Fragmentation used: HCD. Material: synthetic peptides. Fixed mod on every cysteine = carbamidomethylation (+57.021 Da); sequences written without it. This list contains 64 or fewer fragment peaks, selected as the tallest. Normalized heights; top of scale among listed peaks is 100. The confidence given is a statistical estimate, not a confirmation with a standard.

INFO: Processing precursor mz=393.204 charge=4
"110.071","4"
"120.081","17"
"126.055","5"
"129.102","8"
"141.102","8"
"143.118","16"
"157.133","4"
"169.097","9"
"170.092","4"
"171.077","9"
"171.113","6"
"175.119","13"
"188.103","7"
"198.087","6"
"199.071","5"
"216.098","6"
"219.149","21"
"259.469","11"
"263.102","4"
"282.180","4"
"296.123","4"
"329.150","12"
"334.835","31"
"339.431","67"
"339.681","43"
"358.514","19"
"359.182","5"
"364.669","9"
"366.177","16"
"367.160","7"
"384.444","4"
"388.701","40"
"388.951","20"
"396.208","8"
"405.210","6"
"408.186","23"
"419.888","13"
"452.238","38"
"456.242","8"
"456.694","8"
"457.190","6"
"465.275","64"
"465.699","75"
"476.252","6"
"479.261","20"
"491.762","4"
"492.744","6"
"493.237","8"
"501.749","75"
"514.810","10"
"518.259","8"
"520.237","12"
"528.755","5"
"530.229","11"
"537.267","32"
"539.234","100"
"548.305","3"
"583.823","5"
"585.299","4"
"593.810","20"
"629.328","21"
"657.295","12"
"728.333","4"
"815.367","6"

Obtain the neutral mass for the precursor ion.
The neutral mass is 1568.787 Da, from (m/z − 1.00728) × 4.

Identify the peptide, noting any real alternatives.
QSPALAPEERCRR
Reliability: 99%

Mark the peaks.
y1 +R = 175.12 | y5++ = 388.70 | y5+++ = 259.47 | y7++ +PE = 501.75 | y7+++ = 334.84 | y8++ +A = 537.27 | y8+++ = 358.51 | y9++ +L = 593.81 | y9+++ = 396.21 | y10++ +A = 629.33 | y10+++ = 419.89 | y11+++ +P = 452.24 | y11++++ = 339.43 | b2 +QS = 216.10 | y7-H2O++ = 492.74 | y7-NH3++ = 493.24 | y8-NH3++ = 528.76 | y9-NH3++ = 585.30 | b2-H2O = 198.09 | b2-NH3 = 199.07 | b3-NH3 = 296.12 | b4-H2O = 366.18 | b4-NH3 = 367.16 | b5-H2O = 479.26 | a2 = 188.10 | parent-NH3++++ = 388.95 | int(PA-CO) = 141.10 | int(PA) = 169.10 | int(PAL) = 282.18 | y11++++ 13C = 339.68